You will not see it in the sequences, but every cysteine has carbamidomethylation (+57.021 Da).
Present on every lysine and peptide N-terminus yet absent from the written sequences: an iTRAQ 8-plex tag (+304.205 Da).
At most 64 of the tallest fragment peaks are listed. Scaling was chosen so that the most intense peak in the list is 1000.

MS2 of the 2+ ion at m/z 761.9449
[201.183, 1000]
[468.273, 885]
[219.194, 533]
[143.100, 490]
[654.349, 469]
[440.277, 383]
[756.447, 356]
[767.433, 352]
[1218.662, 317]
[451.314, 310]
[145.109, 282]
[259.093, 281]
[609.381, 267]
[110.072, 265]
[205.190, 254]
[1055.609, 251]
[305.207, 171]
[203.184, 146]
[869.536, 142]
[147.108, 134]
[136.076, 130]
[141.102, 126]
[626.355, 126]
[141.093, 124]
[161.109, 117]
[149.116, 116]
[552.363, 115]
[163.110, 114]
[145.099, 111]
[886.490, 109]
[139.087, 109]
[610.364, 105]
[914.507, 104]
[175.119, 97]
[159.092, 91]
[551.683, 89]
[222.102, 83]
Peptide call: YWIFGTK (0.99)
PTMs: only the fixed ones
Molecular formula: C61[13C]14H111N15[15N]2O16
Theoretical neutral mass: 1521.8805 Da
Precursor error: -3.5 ppm
Backbone bonds with an ion: 6 of 6
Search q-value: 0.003
Source protein: Putative complement factor h (FH, A0A3Q9U4I2)
Residues: 295-301
Peak identities:
m/z 136.08: imm. Y
m/z 159.09: imm. W
m/z 305.21: tag ion
m/z 440.28: a1
m/z 451.31: y1
m/z 468.27: b1
m/z 552.36: y2
m/z 609.38: y3
m/z 626.36: a2
m/z 654.35: b2
m/z 756.45: y4
m/z 767.43: b3
m/z 869.54: y5
m/z 914.51: b4
m/z 1055.61: y6

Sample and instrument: Enzyme: trypsin. The instrument was Q Exactive.